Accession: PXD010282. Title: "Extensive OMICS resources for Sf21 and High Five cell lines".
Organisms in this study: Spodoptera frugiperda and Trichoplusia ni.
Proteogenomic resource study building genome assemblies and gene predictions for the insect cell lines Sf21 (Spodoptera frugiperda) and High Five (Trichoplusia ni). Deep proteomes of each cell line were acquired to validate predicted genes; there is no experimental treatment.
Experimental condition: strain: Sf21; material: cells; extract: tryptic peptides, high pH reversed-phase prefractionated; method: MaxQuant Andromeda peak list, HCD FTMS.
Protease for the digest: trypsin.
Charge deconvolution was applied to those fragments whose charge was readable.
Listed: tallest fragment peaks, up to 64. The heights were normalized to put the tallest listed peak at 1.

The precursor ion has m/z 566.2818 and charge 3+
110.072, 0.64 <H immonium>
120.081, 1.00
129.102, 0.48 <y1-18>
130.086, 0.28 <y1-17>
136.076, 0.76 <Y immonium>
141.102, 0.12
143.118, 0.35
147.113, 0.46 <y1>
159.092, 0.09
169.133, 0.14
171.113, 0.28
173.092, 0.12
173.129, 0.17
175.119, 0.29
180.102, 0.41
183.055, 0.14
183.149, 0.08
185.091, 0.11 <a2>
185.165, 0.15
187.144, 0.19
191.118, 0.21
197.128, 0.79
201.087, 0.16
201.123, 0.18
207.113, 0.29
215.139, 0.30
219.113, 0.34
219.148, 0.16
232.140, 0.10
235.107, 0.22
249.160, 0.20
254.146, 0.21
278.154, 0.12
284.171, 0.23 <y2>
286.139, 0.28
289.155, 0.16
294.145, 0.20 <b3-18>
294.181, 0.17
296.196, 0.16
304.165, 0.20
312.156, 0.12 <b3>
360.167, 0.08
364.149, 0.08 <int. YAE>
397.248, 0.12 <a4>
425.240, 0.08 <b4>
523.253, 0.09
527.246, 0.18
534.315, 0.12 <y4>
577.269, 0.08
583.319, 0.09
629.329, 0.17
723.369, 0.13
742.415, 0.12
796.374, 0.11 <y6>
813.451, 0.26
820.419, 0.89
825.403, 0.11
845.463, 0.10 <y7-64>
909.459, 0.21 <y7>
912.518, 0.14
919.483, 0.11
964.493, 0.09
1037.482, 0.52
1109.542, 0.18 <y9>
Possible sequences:
* (pyro)-QTVLYAELM(ox)DHIHK, 99%
Elemental formula: C76H117N19O23S
Mass error: -3.2 ppm
Bonds covered: 8 of 13
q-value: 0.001
Measured neutral mass: 1695.824 Da